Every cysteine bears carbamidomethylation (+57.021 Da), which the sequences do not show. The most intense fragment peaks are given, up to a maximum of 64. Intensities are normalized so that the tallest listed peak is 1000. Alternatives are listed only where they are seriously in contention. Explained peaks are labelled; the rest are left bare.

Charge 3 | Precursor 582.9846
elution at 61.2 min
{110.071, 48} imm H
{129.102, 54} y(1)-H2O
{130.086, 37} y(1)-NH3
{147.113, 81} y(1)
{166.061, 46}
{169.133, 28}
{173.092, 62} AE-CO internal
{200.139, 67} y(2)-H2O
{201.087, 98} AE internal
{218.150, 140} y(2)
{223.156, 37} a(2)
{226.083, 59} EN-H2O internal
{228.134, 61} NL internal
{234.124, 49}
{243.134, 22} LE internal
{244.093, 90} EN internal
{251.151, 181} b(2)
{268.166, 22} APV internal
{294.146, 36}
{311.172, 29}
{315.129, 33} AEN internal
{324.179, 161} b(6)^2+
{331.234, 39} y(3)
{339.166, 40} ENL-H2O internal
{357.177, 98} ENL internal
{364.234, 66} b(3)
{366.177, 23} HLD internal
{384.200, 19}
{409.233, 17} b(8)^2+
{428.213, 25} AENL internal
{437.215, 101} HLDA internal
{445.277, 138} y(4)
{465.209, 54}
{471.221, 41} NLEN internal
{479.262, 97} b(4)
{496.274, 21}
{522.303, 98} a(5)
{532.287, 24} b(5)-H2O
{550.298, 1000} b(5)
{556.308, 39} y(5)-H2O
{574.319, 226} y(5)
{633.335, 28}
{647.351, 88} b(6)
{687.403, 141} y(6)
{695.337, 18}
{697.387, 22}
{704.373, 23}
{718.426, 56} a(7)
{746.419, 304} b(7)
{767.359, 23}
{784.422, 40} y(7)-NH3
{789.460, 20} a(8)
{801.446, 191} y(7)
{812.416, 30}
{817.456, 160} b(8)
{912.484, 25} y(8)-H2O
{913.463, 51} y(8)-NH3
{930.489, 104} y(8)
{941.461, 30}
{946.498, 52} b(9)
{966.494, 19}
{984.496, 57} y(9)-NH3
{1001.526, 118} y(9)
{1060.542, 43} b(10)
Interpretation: IHLDAPVAENLENIAK (confident)
Molecular formula: C77H127N21O25
Monoisotopic mass: 1745.9312 Da
Intensity explained: 91%
Source protein: Fructose-1,6-bisphosphatase (glpX, A0A857DK55)
Protein positions: 133-148
Species: Dehalobacter restrictus
Neutral mass: 1745.932 Da

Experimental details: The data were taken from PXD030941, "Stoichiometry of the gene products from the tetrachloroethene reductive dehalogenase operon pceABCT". The biological source of the sample is Dehalobacter restrictus. Protease for the digest: trypsin. Setup: Orbitrap Exploris 480, HCD.